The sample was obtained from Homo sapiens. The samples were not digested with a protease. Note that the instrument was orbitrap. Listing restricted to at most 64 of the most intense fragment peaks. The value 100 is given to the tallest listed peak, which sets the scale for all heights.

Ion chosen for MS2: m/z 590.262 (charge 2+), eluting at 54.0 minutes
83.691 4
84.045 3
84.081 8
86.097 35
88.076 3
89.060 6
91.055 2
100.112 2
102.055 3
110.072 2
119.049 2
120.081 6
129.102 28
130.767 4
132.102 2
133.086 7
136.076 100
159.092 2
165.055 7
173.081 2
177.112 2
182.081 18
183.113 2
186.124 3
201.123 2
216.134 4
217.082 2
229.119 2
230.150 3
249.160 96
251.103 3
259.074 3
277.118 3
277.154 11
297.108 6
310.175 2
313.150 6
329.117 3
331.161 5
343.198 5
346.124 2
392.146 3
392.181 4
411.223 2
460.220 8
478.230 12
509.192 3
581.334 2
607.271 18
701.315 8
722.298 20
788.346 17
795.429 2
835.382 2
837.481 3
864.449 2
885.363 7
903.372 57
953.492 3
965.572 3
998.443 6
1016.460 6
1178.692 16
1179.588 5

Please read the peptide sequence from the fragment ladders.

In neutral form, the 2+ precursor at m/z 590.262 has a mass of 1178.509 Da.

Here is the y series, read from the C-terminus and starting from water plus a proton (19.018):
y1 182.081: +163.063 = Y
y2 297.108: +115.027 = D
y? 701.315: +404.207 = a stretch that the mass alone does not identify
y? 788.346: +87.031 = S
y? 903.372: +115.026 = D
y? 1016.460: +113.088 = L/I
Intact peptide (MH+) less the final y ion: 163.06 = Y

Starting from a proton (1.007), the b series reads from the N-terminus:
b2 277.154: +276.147 = a gap that could be L/I + Y
b3 392.181: +115.027 = D
b? 998.443: +606.262 = a stretch that the mass alone does not identify
MH+ less water exceeds the last b ion by 163.06, corresponding to Y

What the steps support is YLDS{404.207}DY; they leave the rest open. L is written for L/I.

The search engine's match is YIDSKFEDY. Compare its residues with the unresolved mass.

KFE weighs 404.206, for the gap of 404.207.
The whole peptide comes to 1178.513 Da, against 1178.509 measured.

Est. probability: 0.99
Peak labels:
* 84.05 = imm E-H2O
* 84.08 = imm K-NH3
* 86.10 = imm L/I
* 102.06 = imm E
* 120.08 = imm F
* 136.08 = imm Y
* 182.08 = y1
* 201.12 = int ID-CO
* 216.13 = int SK
* 229.12 = int ID
* 249.16 = a2
* 277.12 = int FE
* 277.15 = b2
* 297.11 = y2
* 313.15 = int DSK-H2O
* 331.16 = int DSK
* 392.15 = int FED
* 392.18 = b3
* 478.23 = int DSKF
* 701.32 = y5
* 788.35 = y6
* 885.36 = y7-H2O
* 903.37 = y7
* 998.44 = b8
* 1016.46 = y8